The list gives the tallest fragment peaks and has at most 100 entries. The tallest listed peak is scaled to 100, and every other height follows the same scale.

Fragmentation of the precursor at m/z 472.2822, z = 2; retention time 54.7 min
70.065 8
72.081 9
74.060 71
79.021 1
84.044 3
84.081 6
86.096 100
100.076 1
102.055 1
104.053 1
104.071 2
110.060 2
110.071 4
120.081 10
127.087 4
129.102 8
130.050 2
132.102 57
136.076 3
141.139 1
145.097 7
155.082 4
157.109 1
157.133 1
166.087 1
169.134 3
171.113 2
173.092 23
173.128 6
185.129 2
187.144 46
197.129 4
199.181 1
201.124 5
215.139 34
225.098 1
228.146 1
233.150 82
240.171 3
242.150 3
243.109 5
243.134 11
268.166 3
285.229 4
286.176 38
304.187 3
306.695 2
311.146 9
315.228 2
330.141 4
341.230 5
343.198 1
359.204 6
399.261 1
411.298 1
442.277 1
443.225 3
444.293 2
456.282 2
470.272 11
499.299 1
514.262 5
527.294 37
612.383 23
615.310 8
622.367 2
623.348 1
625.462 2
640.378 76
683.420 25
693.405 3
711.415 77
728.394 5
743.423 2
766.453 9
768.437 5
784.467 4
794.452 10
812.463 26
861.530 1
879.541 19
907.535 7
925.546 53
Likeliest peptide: RAIEGLATL, almost certain
Modifications: none
Formula: C41H74N12O13
Theoretical neutral mass: 942.5498 Da
Intensity explained: 72%
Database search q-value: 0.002
Residues the ladder does not order: R1-A2
Identified fragments: 132.10 (y1); 233.15 (y2); 304.19 (y3); 228.15 (b2); 341.23 (b3); 470.27 (b4); 527.29 (b5); 640.38 (b6); 711.42 (b7); 812.46 (b8); 215.14 (y2-H2O); 286.18 (y3-H2O); 399.26 (y4-H2O); 456.28 (y5-H2O); 622.37 (b6-H2O); 623.35 (b6-NH3); 693.41 (b7-H2O); 794.45 (b8-H2O); 442.28 (a4); 499.30 (a5); 612.38 (a6); 683.42 (a7); 784.47 (a8); 145.10 (AT-CO internal); 155.08 (AT-H2O internal); 157.13 (AI-CO internal); 171.11 (GL internal); 173.09 (AT internal); 185.13 (AI internal); 242.15 (GLA internal); 243.13 (IE internal); 343.20 (GLAT internal); 74.06 (immonium T); 84.04 (immonium E-H2O); 86.10 (immonium L/I); 102.06 (immonium E)

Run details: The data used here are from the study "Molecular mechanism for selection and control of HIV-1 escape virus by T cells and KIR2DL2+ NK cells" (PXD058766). Organisms in this study: Homo sapiens and Human immunodeficiency virus 1. The study examines how HLA-C*12:02-restricted CD8+ T cells select an HIV-1 Pol escape mutant (PolV472A) and how KIR2DL2+ NK cells recognise cells infected with it. HLA class I immunopeptidomes were profiled from CD4.221-C*12:02 cells infected with wild-type NL4-3 or the PolV472A mutant virus, each sample split into odd and even HPLC fraction pools. Keep in mind that nobody digested this sample with a protease before measuring it. Instrument for these spectra: Q Exactive HF.